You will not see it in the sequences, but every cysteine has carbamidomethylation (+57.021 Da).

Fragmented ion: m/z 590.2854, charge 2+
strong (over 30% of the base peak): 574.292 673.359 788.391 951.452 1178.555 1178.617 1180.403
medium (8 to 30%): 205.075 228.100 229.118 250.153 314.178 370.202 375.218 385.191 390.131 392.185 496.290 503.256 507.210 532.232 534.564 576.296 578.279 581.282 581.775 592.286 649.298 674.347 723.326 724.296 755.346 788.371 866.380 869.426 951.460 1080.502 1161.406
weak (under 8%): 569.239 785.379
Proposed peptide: VEYDVAEAQR [99%]
Monoisotopic mass: 1178.5568 Da
Cleavages seen: 6 of 9
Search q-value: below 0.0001
Explained peaks:
y8	951.452
y5	574.292
y6	673.359
y7	788.391
p-H2O(2+)	581.282
y4	503.256
b4	507.210
p-NH3(2+)	581.775
y9-NH3(2+)	532.232
b3	392.185
y9	1080.502
b2	229.118

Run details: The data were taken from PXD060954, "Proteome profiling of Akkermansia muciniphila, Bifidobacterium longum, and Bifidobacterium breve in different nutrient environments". The biological source of the sample is Akkermansia muciniphila ATCC BAA-835. Sample details: strain: ATCC BAA-835; treatment: monoculture; medium: BHI base medium; material: cell pellet; time: 24 h. Protein cleavage by trypsin. Spectrometer: timsTOF Pro.